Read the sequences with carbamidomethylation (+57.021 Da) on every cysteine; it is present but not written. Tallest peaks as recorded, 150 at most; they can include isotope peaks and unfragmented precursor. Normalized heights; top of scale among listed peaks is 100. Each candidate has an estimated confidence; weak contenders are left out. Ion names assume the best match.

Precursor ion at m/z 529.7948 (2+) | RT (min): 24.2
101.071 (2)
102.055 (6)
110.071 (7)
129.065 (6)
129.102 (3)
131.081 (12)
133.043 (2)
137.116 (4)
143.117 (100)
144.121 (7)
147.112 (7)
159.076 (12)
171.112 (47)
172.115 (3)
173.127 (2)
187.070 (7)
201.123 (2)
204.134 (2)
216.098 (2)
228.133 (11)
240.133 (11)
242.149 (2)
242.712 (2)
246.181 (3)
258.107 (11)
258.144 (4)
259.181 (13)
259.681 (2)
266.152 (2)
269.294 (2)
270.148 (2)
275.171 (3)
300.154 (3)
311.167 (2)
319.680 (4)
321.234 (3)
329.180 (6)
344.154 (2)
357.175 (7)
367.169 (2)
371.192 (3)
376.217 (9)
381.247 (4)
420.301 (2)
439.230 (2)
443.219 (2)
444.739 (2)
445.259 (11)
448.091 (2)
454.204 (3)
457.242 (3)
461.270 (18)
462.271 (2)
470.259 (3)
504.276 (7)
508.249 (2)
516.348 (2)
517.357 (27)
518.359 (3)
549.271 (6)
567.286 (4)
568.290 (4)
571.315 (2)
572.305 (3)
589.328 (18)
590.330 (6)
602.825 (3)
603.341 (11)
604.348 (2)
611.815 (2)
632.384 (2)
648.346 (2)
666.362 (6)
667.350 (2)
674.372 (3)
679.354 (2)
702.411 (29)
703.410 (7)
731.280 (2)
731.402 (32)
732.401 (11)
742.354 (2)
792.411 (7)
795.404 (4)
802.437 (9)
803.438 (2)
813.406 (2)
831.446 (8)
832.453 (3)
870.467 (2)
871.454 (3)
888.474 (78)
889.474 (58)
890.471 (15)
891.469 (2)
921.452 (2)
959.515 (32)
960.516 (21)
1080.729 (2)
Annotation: 147.112 is y1 +K | 246.181 is y2 +V | 461.270 is y4 +SQ | 589.328 is y5 +Q | 702.411 is y6 +L | 831.446 is y7 +E | 888.474 is y8 +G | 444.739 is y8^2 | 959.515 is y9 +A | 171.112 is b2 +VA | 228.133 is b3 +G | 357.175 is b4 +E | 470.259 is b5 +L | 813.406 is b8 +QSQ | 129.102 is y1-18 | 571.315 is y5-18 | 572.305 is y5-17 | 870.467 is y8-18 | 871.454 is y8-17 | 143.117 is a2 | 329.180 is a4 | 129.065 is int(AG) | 159.076 is int(GE-28) | 187.070 is int(GE) | 216.098 is int(QS) | 242.149 is int(LQ) | 258.107 is int(AGE) | 300.154 is int(GEL) | 344.154 is int(QSQ) | 371.192 is int(ELQ) | 457.242 is int(LQSQ) | 101.071 is imm(Q) | 102.055 is imm(E) | 144.121 is a2 13C | 172.115 is b2 13C | 462.271 is y4 13C | 590.330 is y5 13C | 703.410 is y6 13C | 832.453 is y7 13C | 889.474 is y8 13C | 890.471 is y8 13C2 | 891.469 is y8 13C3 | 960.516 is y9 13C
Proposed peptide: VAGELQSQVK, high
PTMs: none
Elemental formula: C45H79N13O16
Explained intensity: 67%
Order taken from the database: S7-Q8

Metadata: The sample under study is from Homo sapiens. Sample conditions: extract: whole proteome; method: triplex SILAC (light/medium/heavy), basic reversed-phase fractionation, Q Exactive; silac mix: light lenalidomide 1 uM, medium lenalidomide 10 uM, heavy DMSO; fraction: 16. The proteins were cleaved with trypsin. The experiment used HCD for fragmentation.